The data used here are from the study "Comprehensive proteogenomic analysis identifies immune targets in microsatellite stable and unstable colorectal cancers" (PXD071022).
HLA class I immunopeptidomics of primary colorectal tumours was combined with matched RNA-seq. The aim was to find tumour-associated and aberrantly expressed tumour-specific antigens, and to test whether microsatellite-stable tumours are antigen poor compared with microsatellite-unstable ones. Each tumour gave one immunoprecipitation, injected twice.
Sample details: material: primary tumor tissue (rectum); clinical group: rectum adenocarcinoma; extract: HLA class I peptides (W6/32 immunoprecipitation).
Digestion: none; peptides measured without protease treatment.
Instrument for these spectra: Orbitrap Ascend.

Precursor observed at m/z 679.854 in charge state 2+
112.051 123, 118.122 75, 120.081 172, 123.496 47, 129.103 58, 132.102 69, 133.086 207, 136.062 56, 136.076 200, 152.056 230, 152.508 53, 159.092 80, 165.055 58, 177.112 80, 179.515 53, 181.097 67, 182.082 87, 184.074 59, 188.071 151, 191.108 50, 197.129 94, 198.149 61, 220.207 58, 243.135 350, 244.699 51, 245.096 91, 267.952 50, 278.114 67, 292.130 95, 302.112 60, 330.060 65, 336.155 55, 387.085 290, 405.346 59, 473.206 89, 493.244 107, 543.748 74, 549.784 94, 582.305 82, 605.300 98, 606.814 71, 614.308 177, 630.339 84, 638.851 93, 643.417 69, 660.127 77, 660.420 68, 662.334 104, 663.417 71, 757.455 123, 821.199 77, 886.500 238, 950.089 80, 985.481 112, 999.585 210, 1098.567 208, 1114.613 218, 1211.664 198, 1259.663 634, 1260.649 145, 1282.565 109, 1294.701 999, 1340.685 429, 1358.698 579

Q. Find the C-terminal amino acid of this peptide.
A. The residue is leucine or isoleucine (L/I).

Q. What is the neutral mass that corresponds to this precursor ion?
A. Neutral mass: 1357.693 Da; formula: (m/z − 1.00728) × 2.

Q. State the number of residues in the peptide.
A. A total of 11 residues.

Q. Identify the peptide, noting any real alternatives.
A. M(+15.99)PDLENRLIEL
Chance of being right: 99%

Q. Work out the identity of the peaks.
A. 132.10: y1; 643.42: y5; 757.46: y6; 886.50: y7; 999.59: y8; 1114.61: y9; 1211.66: y10; 245.10: b2; 473.21: b4; 985.48: b8; 493.24: b8++; 1098.57: b9; 549.78: b9++; 614.31: b10++; 243.14: y2-H2O; 181.10: b2-CH4SO; 605.30: b10-H2O++; 1358.70: precursor